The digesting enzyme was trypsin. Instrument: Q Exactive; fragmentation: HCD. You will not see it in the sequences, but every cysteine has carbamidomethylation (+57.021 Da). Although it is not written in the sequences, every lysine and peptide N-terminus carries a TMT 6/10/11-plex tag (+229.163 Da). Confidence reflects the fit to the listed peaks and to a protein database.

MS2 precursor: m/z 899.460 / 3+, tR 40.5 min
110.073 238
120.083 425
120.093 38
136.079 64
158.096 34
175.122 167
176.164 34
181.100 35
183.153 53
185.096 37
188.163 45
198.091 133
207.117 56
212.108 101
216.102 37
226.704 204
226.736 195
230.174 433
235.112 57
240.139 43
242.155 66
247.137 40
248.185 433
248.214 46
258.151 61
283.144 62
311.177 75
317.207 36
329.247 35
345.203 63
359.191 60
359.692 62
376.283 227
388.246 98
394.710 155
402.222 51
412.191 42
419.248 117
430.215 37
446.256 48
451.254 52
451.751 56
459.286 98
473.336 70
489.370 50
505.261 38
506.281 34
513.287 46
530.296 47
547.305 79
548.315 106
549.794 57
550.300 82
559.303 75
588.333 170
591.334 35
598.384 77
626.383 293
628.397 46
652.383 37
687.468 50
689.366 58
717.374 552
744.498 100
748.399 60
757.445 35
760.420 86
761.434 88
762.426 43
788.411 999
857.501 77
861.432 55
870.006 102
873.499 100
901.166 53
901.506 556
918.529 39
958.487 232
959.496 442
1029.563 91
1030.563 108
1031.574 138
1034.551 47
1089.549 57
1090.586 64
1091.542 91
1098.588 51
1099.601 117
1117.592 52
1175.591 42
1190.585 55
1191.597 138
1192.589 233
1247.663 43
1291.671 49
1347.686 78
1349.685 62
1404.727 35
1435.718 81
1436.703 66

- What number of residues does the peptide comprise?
  A total of 23 residues.

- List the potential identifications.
  SAAEEALQSFSGVTMPNAEQPFR, almost certain, 99%

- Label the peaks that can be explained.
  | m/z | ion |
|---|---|
| 120.083 | imm(F) |
| 158.096 | y1-NH3 |
| 175.122 | y1 |
| 230.174 | cleaved tag |
| 240.139 | int. GVT-H2O |
| 258.151 | int. GVT |
| 283.144 | int. PNA |
| 317.207 | b1 |
| 388.246 | b2 |
| 402.222 | y3-NH3 |
| 412.191 | int. PNAE |
| 419.248 | y3 |
| 459.286 | b3 |
| 547.305 | y4 |
| 588.333 | b4 |
| 717.374 | b5 |
| 760.420 | a6 |
| 788.411 | b6 |
| 861.432 | y7 |
| 873.499 | a7 |
| 901.506 | b7 |
| 958.487 | y8 |
| 1029.563 | b8 |
| 1030.563 | b8 iso1 |
| 1031.574 | b8 iso2 |
| 1089.549 | y9 |
| 1098.588 | b9-H2O |
| 1190.585 | y10 |